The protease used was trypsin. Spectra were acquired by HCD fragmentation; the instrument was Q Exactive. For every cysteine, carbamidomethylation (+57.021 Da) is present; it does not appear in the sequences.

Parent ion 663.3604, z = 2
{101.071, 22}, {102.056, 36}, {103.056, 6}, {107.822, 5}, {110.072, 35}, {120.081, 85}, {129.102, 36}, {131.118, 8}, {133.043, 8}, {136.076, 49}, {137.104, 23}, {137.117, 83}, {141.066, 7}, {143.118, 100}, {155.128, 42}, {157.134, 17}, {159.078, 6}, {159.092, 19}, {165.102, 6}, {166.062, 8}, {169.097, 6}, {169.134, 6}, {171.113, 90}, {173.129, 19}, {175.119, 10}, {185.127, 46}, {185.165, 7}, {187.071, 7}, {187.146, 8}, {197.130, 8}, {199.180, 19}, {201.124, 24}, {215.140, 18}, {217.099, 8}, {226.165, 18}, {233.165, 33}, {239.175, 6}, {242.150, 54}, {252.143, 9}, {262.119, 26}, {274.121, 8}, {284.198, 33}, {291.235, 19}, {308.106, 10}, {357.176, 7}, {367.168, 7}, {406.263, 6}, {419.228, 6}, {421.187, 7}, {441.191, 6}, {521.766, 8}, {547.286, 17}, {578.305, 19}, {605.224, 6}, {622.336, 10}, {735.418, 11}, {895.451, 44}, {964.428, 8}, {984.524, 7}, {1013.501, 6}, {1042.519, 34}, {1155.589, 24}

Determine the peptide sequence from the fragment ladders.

The precursor, m/z 663.3604 with charge state 2+, has neutral mass 1324.706 Da.

y ladder (C-terminus first), start = water + proton (19.018):
y1 155.128: +136.110 = K(+8.01)
y2 291.235: +136.107 = K(+8.01)
y3 406.263: +115.028 = D
y5 622.336: +216.073 = a gap that could be D + T, or E + S
y6 735.418: +113.082 = L/I
y7 895.451: +160.033 = C(+57.02)
y8 1042.519: +147.068 = F
y9 1155.589: +113.070 = L/I
From the last y ion to the whole peptide (MH+): 170.12 = a gap that could be A + V, or G + L/I

b series read N-terminus first; origin at a proton (1.007):
b2 171.113: +170.106 = a gap that could be A + V, or G + L/I
b3 284.198: +113.085 = L/I

That gives <gap 170.106>LFCL<gap 216.073>DK(+8.01)K(+8.01); these steps do not settle the rest. Read L as L or I.

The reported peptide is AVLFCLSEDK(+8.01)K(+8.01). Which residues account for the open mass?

Gap 170.106 -> AV (170.106)
Gap 216.073 -> SE (216.075)
Total: 1324.703 Da calculated, 1324.706 Da from the precursor.

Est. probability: 99%
Peak assignments: Imm-E at 102.056 | Imm-F at 120.081 | Imm-C(cam) at 133.043 | y1-H2O at 137.117 | a2 at 143.118 | y1 at 155.128 | b2 at 171.113 | b3 at 284.198 | y2 at 291.235 | y3 at 406.263 | LFC internal at 421.187 | y8²⁺ at 521.766 | y9²⁺ at 578.305 | y5 at 622.336 | y6 at 735.418 | y7 at 895.451 | y8 at 1042.519 | y9 at 1155.589